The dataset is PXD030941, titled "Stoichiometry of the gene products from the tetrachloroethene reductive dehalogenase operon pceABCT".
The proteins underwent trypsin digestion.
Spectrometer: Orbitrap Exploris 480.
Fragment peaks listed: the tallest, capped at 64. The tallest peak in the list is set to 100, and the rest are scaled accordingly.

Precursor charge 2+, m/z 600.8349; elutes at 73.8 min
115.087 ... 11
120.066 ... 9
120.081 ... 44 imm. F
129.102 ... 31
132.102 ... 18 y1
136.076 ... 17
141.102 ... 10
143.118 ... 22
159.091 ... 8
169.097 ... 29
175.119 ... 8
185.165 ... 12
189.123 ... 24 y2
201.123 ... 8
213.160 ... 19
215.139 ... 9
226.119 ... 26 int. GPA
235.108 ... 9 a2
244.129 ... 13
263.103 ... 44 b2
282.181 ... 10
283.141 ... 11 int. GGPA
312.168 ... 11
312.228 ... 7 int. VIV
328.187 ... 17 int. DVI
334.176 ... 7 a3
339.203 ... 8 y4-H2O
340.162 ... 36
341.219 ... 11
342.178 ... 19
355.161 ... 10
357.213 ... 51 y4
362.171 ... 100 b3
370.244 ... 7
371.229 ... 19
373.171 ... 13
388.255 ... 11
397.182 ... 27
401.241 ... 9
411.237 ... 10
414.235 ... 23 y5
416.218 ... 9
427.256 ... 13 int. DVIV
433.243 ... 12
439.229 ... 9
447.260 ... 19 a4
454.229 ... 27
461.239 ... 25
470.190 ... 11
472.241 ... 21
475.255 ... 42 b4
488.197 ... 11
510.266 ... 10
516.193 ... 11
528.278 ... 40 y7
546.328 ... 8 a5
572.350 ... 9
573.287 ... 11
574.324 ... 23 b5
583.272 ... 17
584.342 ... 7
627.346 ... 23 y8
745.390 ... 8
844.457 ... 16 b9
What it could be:
* FDVIVVGGGPAGL - 0.99
Cleavages seen: 9 of 12
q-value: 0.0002
Precursor neutral mass: 1199.655 Da
Peptide ends: one end was not made by the enzyme
Residues whose order the peaks leave open: F1-D2, P10-A11